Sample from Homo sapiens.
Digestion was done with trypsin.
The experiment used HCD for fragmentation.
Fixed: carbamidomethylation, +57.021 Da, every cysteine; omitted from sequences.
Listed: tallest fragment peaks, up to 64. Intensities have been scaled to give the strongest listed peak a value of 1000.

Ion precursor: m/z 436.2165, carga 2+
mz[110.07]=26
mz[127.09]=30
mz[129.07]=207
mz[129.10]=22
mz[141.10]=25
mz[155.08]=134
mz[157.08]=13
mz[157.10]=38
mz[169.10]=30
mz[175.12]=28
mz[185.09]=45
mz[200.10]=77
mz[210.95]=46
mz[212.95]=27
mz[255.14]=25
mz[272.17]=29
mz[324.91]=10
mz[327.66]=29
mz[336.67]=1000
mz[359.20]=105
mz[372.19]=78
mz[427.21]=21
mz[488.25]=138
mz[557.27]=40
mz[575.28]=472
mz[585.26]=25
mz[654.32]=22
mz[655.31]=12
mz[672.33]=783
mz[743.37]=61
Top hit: GAAPSESPR - 99%
Modified residues: none
Formula: C35H58N12O14
Intensity explained: 90%
Backbone bonds with an ion: 7 of 8
Organism: Homo sapiens
Ions assigned:
175.12: y1
272.17: y2
359.20: y3
488.25: y4
575.28: y5
672.33: y6
336.67: y6²⁺
743.37: y7
372.19: y7²⁺
129.07: b2
200.10: b3
255.14: y2-NH3
557.27: y5-H2O
654.32: y6-H2O
327.66: y6-H2O²⁺
427.21: prec-H2O²⁺
141.10: AP-CO internal
157.10: PS-CO internal
169.10: AP internal
185.09: PS internal